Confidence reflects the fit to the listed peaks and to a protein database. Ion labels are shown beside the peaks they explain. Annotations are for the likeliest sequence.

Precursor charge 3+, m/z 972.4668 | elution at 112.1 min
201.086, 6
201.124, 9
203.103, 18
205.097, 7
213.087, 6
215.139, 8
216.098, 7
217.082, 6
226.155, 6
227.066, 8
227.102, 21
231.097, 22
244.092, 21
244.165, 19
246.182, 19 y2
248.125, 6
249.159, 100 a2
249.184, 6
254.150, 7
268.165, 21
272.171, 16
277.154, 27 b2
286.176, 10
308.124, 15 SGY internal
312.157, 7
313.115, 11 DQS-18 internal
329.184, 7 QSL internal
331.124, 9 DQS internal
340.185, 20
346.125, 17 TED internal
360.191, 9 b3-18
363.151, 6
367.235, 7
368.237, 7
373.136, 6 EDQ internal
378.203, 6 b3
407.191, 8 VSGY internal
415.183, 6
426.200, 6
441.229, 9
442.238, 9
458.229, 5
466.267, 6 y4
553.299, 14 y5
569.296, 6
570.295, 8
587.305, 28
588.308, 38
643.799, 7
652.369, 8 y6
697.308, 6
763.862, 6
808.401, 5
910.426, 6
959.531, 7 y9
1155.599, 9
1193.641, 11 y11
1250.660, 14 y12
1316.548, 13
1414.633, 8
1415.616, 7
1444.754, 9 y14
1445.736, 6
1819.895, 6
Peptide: YITEDQSLFGAMDGHGPHGHLVSGYVK
P(correct): 0.90
PTMs: none
Monoisotopic mass: 2914.3708 Da
Explained intensity: 39%
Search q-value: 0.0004
Protein match: PPM-type phosphatase domain-containing protein (CHLRE_01g030200v5, A8HQG8)
Location: 173-199
Precursor neutral mass: 2914.379 Da
Order not shown by the fragments: Y1-I2, E4-D13, G14-H15, P17-H18, G19-L21, G24-Y25, V26-K27

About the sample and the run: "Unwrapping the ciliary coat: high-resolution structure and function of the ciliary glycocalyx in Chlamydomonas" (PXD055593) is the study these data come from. The material is from Chlamydomonas reinhardtii. The sample: strain: M32; genotype: wild type; material: isolated cilia. Proteolysis: trypsin. MS instrument: Q Exactive HF | fragmentation: HCD.